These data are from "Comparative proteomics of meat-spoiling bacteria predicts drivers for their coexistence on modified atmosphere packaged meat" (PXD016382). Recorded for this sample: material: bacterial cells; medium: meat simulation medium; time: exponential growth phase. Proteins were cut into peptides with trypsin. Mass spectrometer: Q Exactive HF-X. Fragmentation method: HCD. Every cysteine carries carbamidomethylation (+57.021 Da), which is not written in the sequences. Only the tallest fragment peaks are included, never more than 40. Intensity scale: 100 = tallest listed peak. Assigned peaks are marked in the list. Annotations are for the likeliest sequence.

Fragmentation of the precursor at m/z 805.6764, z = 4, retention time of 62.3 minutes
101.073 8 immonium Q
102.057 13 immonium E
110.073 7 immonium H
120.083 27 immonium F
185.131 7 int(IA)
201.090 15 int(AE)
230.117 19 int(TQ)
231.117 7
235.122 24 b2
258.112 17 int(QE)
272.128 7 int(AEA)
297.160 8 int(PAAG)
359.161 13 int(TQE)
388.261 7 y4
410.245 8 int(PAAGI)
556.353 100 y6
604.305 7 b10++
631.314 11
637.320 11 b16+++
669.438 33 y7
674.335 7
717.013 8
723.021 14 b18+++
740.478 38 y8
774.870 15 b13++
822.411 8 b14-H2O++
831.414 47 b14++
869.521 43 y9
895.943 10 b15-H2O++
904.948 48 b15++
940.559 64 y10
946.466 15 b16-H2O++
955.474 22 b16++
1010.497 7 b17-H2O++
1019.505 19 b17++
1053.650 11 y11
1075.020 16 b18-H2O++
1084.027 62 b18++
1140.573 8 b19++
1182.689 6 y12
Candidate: HPETNEVMIRPDELFTQEIAEAIPAAGIK (confidence 99%)
Theoretical neutral mass: 3218.6282 Da
Matched intensity: 96%
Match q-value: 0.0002
Protein match: DNA-directed RNA polymerase subunit beta' (rpoC, P77839)
Position in protein: 854-882
Taxon: Brochothrix thermosphacta
Precursor neutral mass: 3218.676 Da
Order not fixed by the main ion series: H1-P2, E3-R10, P11-E13, P24-A25, A26-K29